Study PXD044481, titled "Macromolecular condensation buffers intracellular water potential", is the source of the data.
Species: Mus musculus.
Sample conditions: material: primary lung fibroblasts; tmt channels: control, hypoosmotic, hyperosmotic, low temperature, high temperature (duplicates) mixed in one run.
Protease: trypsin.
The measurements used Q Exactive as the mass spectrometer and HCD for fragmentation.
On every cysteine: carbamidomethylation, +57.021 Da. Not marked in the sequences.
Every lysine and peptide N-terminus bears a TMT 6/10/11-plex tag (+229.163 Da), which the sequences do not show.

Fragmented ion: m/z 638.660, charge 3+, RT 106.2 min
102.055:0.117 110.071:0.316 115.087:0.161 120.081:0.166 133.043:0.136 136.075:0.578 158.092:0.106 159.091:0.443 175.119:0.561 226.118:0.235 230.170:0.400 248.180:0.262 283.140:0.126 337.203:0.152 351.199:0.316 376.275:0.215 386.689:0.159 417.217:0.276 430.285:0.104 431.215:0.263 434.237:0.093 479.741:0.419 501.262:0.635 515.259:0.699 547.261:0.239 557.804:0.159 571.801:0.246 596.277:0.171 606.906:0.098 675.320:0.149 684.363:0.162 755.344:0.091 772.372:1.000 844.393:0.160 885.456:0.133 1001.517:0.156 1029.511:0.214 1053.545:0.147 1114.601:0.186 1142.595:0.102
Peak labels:
102.06 E immonium
133.04 C(cam) immonium
158.09 y(1)-NH3
159.09 W immonium
175.12 y(1)
226.12 PQ internal
230.17 tag ion
283.14 PQG internal
351.20 b(3)++
386.69 y(6)++
431.22 b(4)++
479.74 b(5)++
515.26 b(6)++
547.26 y(4)
571.80 b(7)++
675.32 y(5)
684.36 b(9)++
755.34 y(6)-NH3
772.37 y(6)
844.39 b(4)-NH3
885.46 y(7)
1001.52 a(6)
1029.51 b(6)
1053.55 y(9)
1114.60 a(7)
1142.60 b(7)
Leading candidate: RWECPALPQGWER, probability 99%
PTMs: only the fixed ones
Elemental formula: C83[13C]4H129N24[15N]O22S
Bonds covered: 8 of 12
From protein: Methyl-CpG-binding domain protein 3 (Mbd3, Q9Z2D8)
Position in protein: 5-17
Neutral mass: 1912.958 Da